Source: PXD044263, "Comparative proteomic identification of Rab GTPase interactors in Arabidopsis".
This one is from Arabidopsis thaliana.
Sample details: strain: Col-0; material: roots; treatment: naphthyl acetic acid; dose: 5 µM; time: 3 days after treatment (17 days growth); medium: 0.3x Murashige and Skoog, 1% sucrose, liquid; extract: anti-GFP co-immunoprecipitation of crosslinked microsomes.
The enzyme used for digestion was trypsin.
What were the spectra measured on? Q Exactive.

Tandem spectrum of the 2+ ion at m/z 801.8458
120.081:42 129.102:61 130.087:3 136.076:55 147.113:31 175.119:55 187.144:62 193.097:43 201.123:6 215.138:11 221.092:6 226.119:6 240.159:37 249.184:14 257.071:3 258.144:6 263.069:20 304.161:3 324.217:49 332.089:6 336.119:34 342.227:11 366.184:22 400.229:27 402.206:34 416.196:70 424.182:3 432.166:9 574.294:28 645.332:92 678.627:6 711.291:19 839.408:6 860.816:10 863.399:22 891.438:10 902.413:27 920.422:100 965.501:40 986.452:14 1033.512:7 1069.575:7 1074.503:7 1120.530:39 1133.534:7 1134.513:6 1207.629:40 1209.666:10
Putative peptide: GYDM[Oxidation]SLGW[Dioxidation]AGNVER
Chance of being right: 0.90
Modifications: oxidation on M4 and dioxidation on W8; Chemical formula: C67H99N19O25S; Precursor mass error: -0.6 ppm; Share of listed intensity explained: 44%; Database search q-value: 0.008; Protein match: Protein PLANT CADMIUM RESISTANCE 2 (PCR2, Q9LQU4); Residues: 119-132; Organism: Arabidopsis thaliana; Observed mass: 1601.677 Da; Residues whose order the peaks leave open: G1-Y2, G10-V12
What each peak is: Imm-Y (136.076); y(1) (175.119); a(2) (193.097); int(SL) (201.123); b(2) (221.092); int(SLG) (258.144); int(DM[Oxidation]) (263.069); y(2) (304.161); b(3) (336.119); y(5) (574.294); y(6) (645.332); y(7) (863.399); y(8)-H2O (902.413); y(8) (920.422); y(9) (1033.512); y(10) (1120.530)